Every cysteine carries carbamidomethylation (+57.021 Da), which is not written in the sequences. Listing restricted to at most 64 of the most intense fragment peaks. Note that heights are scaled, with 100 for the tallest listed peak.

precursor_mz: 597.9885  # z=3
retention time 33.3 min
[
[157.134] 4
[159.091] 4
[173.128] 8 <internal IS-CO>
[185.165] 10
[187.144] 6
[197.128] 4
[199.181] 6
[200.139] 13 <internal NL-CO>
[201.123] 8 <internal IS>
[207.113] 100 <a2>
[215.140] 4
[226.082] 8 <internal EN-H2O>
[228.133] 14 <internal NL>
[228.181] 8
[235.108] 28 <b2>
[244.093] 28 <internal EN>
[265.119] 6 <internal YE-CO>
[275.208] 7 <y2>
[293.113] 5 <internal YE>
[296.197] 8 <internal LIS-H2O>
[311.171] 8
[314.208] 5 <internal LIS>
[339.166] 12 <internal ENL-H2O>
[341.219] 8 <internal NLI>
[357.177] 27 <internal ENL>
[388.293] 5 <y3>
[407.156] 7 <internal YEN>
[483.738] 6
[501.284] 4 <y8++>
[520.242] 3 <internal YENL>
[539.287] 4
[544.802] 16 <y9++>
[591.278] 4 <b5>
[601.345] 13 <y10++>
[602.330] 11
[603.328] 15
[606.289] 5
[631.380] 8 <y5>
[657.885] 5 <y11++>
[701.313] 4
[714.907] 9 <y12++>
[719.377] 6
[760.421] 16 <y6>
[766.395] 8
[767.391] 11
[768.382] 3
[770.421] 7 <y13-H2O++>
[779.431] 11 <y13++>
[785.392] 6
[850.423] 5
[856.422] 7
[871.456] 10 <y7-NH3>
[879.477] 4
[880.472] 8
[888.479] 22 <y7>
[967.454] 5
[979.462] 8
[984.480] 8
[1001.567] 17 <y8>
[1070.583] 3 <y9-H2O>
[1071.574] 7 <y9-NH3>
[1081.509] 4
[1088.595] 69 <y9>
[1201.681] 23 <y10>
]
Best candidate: AYENLISLQENELKK [high, 99%]
PTMs: none | Chemical formula: C79H130N20O27 | Calculated mass: 1790.9414 Da | Backbone bonds with an ion: 11 of 14 | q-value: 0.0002 | Residues whose order the peaks leave open: A1-Y2, N11-E12
Probably mixed in: LTEMICGELK (2+), giving b2 215.14, y5 606.29, y6 719.38, y7 850.42, y8 979.46

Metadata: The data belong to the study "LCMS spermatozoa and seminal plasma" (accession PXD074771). In terms of species, the sample is from Equus caballus. Sample conditions: material: seminal plasma. Enzyme used for proteolysis: trypsin. Note that the data were acquired on Q Exactive HF with HCD fragmentation.